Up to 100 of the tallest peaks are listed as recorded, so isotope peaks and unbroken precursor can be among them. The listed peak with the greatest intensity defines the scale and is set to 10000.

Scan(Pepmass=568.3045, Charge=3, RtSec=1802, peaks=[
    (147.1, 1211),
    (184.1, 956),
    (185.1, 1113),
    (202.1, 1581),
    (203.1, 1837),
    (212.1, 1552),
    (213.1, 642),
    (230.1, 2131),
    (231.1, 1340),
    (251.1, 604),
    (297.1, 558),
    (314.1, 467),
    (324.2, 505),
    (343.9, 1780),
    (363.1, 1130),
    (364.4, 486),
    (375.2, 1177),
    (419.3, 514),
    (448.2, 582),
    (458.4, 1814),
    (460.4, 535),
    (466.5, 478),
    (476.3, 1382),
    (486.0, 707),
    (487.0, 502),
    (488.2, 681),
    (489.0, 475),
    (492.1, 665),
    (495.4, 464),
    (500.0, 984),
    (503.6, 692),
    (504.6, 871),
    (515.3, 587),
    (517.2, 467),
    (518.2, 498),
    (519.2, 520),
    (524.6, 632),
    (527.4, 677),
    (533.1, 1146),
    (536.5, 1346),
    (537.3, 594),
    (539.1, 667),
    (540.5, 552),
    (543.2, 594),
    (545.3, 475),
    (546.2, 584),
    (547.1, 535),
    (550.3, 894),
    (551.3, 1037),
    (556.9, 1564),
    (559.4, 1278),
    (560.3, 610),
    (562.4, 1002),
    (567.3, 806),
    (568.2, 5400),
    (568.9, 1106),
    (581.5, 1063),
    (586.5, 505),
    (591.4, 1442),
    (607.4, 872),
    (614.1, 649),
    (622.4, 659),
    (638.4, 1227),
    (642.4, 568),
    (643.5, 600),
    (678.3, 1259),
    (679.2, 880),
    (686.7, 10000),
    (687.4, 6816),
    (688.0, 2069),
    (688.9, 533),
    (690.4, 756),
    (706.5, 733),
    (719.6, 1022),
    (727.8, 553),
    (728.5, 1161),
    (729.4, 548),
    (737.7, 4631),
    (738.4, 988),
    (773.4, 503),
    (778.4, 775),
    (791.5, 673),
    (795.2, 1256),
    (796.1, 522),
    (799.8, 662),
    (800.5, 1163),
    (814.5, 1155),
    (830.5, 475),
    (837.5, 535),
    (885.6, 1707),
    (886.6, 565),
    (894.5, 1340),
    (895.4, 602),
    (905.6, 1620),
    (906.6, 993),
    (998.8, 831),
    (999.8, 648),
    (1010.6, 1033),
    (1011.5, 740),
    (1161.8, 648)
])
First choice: NDTPNYLAKPLITDK, 99%
Elemental formula: C76H123N19O25
Monoisotopic mass: 1701.8938 Da
Precursor error: -1.2 ppm
Intensity explained: 36%
Cleavages seen: 11 of 14
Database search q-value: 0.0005
Species: Ruminiclostridium cellulolyticum
Neutral mass: 1701.892 Da
Fragment annotation: 147.1 -> y1; 363.1 -> y3; 476.3 -> y4; 343.9 -> y6++; 814.5 -> y7; 885.6 -> y8; 998.8 -> y9; 500.0 -> y9++; 1161.8 -> y10; 581.5 -> y10++; 638.4 -> y11++; 737.7 -> y13++; 795.2 -> y14++; 230.1 -> b2; 728.5 -> y13-H2O++; 212.1 -> b2-H2O; 314.1 -> b3-NH3; 202.1 -> a2; 458.4 -> y12+++ or y4-H2O; 686.7 -> y12++ or y6; 562.4 -> precursor-H2O+++; 886.6 -> y8 isotope; 999.8 -> y9 isotope

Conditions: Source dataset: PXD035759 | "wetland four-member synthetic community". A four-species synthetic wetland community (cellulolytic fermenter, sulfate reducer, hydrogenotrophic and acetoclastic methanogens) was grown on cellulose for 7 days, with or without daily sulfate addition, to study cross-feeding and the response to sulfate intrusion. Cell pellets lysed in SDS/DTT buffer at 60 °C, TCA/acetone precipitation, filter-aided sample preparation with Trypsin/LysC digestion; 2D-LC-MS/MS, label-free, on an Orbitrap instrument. Experimental condition: organism: Ruminiclostridium cellulolyticum + Desulfovibrio vulgaris + Methanospirillum hungatei + Methanosaeta concilii; strain: H10 + Hildenborough + JF-1 + GP6; material: cells (quad-culture cell pellet); medium: modified VM medium with 10 g/L cellulose. Digestion was done with trypsin. Recorded with HCD fragmentation (instrument: LTQ Orbitrap Elite). Fragment m/z values are accurate only to about 0.5.